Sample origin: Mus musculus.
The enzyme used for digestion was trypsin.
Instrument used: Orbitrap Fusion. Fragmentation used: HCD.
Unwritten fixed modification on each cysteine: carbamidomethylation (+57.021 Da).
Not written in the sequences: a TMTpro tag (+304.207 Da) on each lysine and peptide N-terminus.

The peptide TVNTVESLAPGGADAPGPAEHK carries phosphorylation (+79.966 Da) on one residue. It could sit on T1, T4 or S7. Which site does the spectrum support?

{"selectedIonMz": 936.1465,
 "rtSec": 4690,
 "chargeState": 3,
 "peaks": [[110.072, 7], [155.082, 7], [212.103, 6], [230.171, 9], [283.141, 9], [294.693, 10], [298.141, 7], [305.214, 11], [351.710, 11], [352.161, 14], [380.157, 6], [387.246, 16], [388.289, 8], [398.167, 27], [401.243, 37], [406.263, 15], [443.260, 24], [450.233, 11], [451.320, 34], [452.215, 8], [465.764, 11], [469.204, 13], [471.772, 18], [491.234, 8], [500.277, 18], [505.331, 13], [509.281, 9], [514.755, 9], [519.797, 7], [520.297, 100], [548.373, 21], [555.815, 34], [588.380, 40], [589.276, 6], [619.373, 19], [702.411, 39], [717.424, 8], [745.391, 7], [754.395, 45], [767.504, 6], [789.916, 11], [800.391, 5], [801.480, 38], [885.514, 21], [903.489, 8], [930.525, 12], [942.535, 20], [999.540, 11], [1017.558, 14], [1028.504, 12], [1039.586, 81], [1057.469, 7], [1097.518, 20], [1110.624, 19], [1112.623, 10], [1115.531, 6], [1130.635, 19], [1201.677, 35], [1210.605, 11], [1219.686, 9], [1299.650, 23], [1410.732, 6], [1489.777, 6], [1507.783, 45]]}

Answer: T4 (TVNT(ph)VESLAPGGADAPGPAEHK). Modification at T4 explains b1 at 406.263, b2 at 505.331 and b3 at 619.373; modification at T1 does not. Looking at b4 at 800.391 and b6 at 1028.504, the match is with T4, not with S7.

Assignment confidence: near certain
Assigned peaks:
H immonium 110.072
int(PG) 155.082
int(PGG) 212.103
int(APGG) 283.141
y2^2+ 294.693
int(PAE) 298.141
whole tag 305.214
int(PGGAD) 398.167
b1 406.263
y5^2+ 443.260
y1 451.320
int(PGPAE) 452.215
int(PGGADA) 469.204
y6^2+ 471.772
b2 505.331
y7^2+ 520.297
y8^2+ 555.815
y2 588.380
int(PGPAEH) 589.276
b3 619.373
b4-H3PO4 702.411
y3 717.424
y13-H2O^2+ 745.391
y13^2+ 754.395
y14^2+ 789.916
b4 800.391
b5-H3PO4 801.480
y5 885.514
precursor-H3PO4^3+ 903.489
b6-H3PO4 930.525
y6 942.535
b7-H3PO4 1017.558
b6 1028.504
y7 1039.586
b7-H2O 1097.518
y8 1110.624
b7 1115.531
b8-H3PO4 1130.635
b9-H3PO4 1201.677
b8-H2O 1210.605
b9 1299.650
y12 1410.732
y13-H2O 1489.777
y13 1507.783